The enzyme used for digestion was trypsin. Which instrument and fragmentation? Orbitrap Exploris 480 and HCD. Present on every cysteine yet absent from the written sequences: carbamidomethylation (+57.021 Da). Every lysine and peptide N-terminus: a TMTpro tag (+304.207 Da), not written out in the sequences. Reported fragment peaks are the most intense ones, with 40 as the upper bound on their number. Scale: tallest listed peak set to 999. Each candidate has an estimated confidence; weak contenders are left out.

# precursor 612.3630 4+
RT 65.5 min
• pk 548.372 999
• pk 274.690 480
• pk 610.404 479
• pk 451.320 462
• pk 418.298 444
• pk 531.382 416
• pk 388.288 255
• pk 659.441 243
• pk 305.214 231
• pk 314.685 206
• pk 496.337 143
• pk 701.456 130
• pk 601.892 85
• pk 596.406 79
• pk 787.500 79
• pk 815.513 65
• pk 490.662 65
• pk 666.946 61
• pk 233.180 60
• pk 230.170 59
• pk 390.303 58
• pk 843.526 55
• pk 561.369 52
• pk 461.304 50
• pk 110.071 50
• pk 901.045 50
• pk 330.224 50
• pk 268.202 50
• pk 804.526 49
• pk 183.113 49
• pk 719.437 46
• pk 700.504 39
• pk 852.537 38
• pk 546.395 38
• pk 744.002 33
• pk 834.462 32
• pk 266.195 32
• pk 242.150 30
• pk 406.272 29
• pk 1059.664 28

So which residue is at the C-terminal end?
Lysine [K].

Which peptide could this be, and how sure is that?
LLQQKLS[Phospho]LDGNPK
Assignment confidence: 0.99

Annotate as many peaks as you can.
242.150 is LQ internal, 274.690 is y2(2+), 305.214 is cleaved tag, 390.303 is a1, 418.298 is b1, 451.320 is y1, 531.382 is b2, 546.395 is KL internal, 548.372 is y2, 561.369 is QK internal, 601.892 is b5-17(2+), 610.404 is b5(2+), 659.441 is b3, 666.946 is b6(2+), 701.456 is b7-98(2+), 719.437 is y4, 787.500 is b4, 815.513 is b9-98(2+), 834.462 is y5, 901.045 is b11-98(2+)

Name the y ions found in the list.
y1, y2, y4 and y5.

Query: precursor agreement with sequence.
The calculated m/z comes out at 612.3617, for an error of +2.1 ppm.